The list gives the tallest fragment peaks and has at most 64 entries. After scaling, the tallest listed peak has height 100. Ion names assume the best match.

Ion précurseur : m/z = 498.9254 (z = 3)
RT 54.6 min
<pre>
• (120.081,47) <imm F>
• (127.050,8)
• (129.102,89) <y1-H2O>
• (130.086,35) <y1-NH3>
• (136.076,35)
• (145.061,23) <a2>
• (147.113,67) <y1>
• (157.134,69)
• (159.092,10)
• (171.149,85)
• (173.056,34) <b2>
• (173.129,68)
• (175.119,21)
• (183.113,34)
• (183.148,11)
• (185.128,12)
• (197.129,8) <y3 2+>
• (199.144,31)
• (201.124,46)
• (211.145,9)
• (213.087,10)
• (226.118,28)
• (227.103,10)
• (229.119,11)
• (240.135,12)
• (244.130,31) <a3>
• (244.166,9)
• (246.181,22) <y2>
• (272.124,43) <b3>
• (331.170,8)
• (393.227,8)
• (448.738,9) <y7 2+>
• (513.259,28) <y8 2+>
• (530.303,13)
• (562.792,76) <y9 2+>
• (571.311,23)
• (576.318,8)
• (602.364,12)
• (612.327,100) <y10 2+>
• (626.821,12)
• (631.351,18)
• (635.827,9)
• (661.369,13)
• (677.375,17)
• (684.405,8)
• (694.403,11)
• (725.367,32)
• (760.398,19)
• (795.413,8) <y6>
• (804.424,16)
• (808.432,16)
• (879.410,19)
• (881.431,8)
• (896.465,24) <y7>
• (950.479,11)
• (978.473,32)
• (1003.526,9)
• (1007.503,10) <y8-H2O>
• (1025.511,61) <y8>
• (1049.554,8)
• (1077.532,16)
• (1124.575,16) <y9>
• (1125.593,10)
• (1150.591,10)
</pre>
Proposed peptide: DGVVVETDRMFVK (prob. 0.99)
Mods: none | Explained intensity: 45% | From protein: Sushi domain-containing protein (LOC127362481, A0A8P4GD71) | Residues whose order the peaks leave open: D1-G2, D8-M10

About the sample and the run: Sample from Dicentrarchus labrax. Enzyme used for proteolysis: trypsin. Data were collected on Orbitrap Exploris 480.